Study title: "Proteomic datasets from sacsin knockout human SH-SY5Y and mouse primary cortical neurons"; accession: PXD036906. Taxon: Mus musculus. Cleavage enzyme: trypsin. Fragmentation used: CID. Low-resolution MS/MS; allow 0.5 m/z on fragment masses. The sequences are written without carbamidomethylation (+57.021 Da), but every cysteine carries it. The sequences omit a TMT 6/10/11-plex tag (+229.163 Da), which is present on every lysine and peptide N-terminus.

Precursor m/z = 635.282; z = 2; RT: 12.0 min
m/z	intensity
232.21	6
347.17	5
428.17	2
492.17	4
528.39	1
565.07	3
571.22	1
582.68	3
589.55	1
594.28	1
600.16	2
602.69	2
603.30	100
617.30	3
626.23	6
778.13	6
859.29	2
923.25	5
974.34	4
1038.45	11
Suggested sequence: M(ox)DGTASDDGR, probability 0.90
Formula: C45[13C]4H81N14[15N]O22S
Theoretical neutral mass: 1268.5506 Da
Bonds covered: 3 of 9
Protein: CLIP-associating protein 2 (Clasp2, Q8BRT1)
Location: 421-430
Residues whose order the peaks leave open: M1-D2, G3-D7, G9-R10
Fragment assignments: 232.21 (y2), 347.17 (y3), 492.17 (b2), 603.30 (y6-NH3), 626.23 (precursor-H2O^2), 778.13 (y8), 923.25 (b7), 1038.45 (b8)